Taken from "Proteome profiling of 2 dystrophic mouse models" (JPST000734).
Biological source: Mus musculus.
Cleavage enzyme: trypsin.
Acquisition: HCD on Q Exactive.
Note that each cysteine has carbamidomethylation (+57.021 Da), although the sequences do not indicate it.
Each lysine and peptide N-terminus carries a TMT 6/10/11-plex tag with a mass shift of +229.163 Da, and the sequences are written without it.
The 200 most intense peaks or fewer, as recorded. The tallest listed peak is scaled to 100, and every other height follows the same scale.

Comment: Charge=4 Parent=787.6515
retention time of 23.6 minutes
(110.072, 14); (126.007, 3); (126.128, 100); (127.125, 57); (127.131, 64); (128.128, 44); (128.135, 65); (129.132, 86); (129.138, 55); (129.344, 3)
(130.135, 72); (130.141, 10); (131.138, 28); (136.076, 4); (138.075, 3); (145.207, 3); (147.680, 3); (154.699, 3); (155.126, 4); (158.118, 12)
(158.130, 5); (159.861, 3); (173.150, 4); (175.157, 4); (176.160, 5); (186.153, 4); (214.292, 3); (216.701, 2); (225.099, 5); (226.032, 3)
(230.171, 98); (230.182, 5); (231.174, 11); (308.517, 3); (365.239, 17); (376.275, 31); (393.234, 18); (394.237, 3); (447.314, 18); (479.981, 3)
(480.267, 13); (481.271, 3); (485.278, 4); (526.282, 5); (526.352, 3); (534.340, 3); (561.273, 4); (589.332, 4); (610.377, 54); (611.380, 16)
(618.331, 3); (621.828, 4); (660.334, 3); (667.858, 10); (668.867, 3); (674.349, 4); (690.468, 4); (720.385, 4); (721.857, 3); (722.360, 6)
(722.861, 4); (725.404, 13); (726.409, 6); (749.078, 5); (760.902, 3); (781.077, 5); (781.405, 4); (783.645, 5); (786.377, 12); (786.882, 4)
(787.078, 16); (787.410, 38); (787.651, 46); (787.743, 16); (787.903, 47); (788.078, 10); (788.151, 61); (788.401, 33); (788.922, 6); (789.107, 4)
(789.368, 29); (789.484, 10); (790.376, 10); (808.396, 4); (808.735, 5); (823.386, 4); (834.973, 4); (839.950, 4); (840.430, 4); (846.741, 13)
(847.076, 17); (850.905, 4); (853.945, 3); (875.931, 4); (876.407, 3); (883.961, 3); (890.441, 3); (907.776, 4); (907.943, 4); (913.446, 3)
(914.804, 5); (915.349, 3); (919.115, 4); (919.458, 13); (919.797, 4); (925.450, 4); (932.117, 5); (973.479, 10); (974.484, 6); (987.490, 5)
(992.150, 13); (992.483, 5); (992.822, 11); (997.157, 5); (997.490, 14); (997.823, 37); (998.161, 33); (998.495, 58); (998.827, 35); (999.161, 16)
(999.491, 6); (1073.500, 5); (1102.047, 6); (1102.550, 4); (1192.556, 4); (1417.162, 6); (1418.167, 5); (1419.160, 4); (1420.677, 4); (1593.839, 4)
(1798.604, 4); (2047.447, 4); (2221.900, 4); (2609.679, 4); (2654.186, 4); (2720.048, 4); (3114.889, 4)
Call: YSHGDSTKLEESNASSRDDYAK
How sure: 0.99
Modified residues: only the fixed ones
Formula: C125[13C]12H214N33[15N]3O48
Error: +1.4 ppm
Bond coverage: 14 of 21
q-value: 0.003
From protein: Protein phosphatase 1 regulatory subunit 3A (Ppp1r3a, Q99MR9)
Residues: 477-498
Protein's organism: Mus musculus
Residues whose order the peaks leave open: H3-G4, T7-K8, S12-R17
Peak identities:
immonium H 110.072
reporter 126.128
reporter 127.125
reporter 127.131
reporter 128.128
reporter 128.135
reporter 129.132
reporter 129.138
reporter 130.135
reporter 130.141
reporter 131.138
immonium Y 136.076
intact tag 230.171
intact tag M+1 231.174
a(1) 365.239
y(1) 376.275
b(1) 393.234
b(1) M+1 394.237
y(2) 447.314
b(2) 480.267
b(2) M+1 481.271
b(10)+++ 526.282
a(3) 589.332
y(3) 610.377
y(3) M+1 611.380
b(8)++ 667.858
b(4) 674.349
y(11)++ 721.857
y(4) 725.404
y(4) M+1 726.409
precursor++++ 787.651
precursor++++ M+1 787.903
precursor++++ M+2 788.151
precursor++++ M+3 788.401
b(5) 789.368
b(5) M+1 790.376
b(18)+++ 808.396
b(18)+++ M+1 808.735
y(5) 840.430
b(19)+++ 846.741
b(19)+++ M+1 847.076
y(13)++ 850.905
b(6) 876.407
y(21)+++ 919.115